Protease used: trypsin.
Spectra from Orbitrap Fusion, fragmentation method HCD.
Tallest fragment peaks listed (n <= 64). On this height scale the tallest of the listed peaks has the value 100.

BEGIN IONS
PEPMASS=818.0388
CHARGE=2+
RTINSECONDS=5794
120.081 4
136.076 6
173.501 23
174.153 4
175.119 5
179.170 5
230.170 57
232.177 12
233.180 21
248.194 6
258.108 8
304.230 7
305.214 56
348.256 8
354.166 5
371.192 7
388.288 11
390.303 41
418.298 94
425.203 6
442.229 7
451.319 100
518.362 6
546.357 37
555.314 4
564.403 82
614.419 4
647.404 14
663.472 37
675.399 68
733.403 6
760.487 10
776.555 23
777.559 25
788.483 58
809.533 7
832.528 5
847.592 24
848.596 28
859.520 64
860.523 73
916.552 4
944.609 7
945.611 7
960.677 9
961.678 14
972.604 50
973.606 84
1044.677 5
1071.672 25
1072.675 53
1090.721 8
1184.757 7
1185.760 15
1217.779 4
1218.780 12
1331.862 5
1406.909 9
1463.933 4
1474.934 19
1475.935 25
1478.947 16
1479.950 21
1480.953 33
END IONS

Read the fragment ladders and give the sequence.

Taking the precursor at m/z 818.0388 with its charge of 2+, we get a neutral mass of 1634.063 Da.

Starting from water plus a proton (19.018), the y series reads from the C-terminus:
y1 451.319: +432.301 = K(+304.21)
y2 564.403: +113.084 = L/I
y3 663.472: +99.069 = V
y4 776.555: +113.083 = L/I
y5 847.592: +71.037 = A
y6 960.677: +113.085 = L/I
y8 1217.779: +257.102 = possibly A + W, or C(+57.02) + P, or E + Q
Final y -> MH+: 417.29 = L/I with the terminal +304.21

b series (read from the N-terminus; start 1.007, a proton):
b1 418.298: +417.291 = L/I with the terminal +304.21
b2 546.357: +128.059 = Q
b3 675.399: +129.042 = E
b4 788.483: +113.084 = L/I
b5 859.520: +71.037 = A
b6 972.604: +113.084 = L/I
b7 1071.672: +99.068 = V
b8 1184.757: +113.085 = L/I
Between the last b ion and the whole peptide (MH+ - H2O): 432.30 = K(+304.21)

The matched sequence, (+304.21)-LQELALVLK(+304.21), has a theoretical mass of 1634.063 Da. The ladders do not distinguish L from I.

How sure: 99%
Assignments: 258.108 is internal QE, 305.214 is intact tag, 371.192 is internal QEL, 390.303 is a1, 418.298 is b1, 442.229 is internal QELA, 451.319 is y1, 518.362 is a2, 546.357 is b2, 564.403 is y2, 647.404 is a3, 663.472 is y3, 675.399 is b3, 760.487 is a4, 776.555 is y4, 788.483 is b4, 847.592 is y5, 859.520 is b5, 944.609 is a6, 945.611 is a6 iso1, 960.677 is y6, 972.604 is b6, 1071.672 is b7, 1184.757 is b8, 1217.779 is y8